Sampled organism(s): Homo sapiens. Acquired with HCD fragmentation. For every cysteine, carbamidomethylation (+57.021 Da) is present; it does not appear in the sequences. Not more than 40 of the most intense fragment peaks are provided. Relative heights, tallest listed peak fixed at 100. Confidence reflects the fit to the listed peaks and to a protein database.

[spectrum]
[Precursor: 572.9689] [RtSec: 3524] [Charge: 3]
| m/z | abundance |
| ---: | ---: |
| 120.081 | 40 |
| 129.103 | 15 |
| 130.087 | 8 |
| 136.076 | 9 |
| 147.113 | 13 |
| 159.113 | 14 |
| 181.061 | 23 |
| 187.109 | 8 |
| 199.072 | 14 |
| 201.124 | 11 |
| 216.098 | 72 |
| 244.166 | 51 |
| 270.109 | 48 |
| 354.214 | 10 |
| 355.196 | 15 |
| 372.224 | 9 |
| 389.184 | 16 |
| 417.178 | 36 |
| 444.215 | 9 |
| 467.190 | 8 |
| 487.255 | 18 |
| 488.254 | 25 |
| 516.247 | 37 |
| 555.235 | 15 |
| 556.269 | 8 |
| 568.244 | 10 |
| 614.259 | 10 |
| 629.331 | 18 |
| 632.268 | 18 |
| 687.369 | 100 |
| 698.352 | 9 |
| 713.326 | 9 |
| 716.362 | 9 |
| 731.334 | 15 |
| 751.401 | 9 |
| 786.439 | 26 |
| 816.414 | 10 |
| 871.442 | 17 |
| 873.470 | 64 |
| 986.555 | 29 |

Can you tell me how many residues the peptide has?
Its length is 16 residues.

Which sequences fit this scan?
SQPGDFVLSVLSDQPK
Assignment confidence: confident, 99%
Competing matches: -

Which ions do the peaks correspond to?
y1 +K at 147.11; y2 +P at 244.17; y3 +Q at 372.22; y4 +D at 487.26; y6 +LS at 687.37; y7 +V at 786.44; y8 +S at 873.47; y9 +L at 986.56; y14 2+ at 751.40; b2 +SQ at 216.10; b6 at 632.27; b7 +V at 731.33; y1-H2O at 129.10; y1-NH3 at 130.09; y3-H2O at 354.21; y3-NH3 at 355.20; y5-H2O at 556.27; b2-NH3 at 199.07; b5-H2O at 467.19; b6-H2O at 614.26; b7-H2O at 713.33; int SV-CO at 159.11; int SV at 187.11; int LS at 201.12; int PGD at 270.11; int PGDF at 417.18; int PGDFV at 516.25; int PGDFVL at 629.33; immonium F at 120.08